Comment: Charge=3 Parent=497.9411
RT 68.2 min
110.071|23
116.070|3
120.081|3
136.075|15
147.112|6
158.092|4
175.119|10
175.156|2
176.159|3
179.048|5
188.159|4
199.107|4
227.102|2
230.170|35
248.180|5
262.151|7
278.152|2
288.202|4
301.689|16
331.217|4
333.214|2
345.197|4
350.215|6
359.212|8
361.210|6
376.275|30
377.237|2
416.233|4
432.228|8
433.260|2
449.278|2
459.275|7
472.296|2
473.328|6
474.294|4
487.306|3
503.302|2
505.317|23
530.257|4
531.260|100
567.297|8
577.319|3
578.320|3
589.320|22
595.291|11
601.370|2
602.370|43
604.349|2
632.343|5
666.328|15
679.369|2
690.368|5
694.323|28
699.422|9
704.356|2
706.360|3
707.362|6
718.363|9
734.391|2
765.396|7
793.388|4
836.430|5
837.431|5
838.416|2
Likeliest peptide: (+229.16)-EGDYVPPEK(+229.16)
How sure: almost certain
PTMs: a TMT 6/10/11-plex tag on the N-terminus and a TMT 6/10/11-plex tag on K9
Monoisotopic mass: 1490.8023 Da
Error: -0.5 ppm
Protein: Pescadillo homolog (PES1, O00541)
Protein's organism: Homo sapiens
Precursor neutral mass: 1490.801 Da
Ion assignments: 376.28 is y_1, 505.32 is y_2, 602.37 is y_3, 301.69 is y_3^2, 699.42 is y_4, 350.22 is y_4^2, 359.21 is b_1, 416.23 is b_2, 531.26 is b_3, 694.32 is b_4, 793.39 is b_5, 487.31 is y_2-18, 331.22 is a_1, 666.33 is a_4, 765.40 is a_5, 199.11 is internal PE-28, 227.10 is internal PE, 136.08 is imm(Y), 230.17 is intact tag

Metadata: Derived from Homo sapiens. The sample: strain: KKU-100; material: biliary tract cancer cells; extract: whole proteome. Digested with trypsin. The measurements were made on Q Exactive.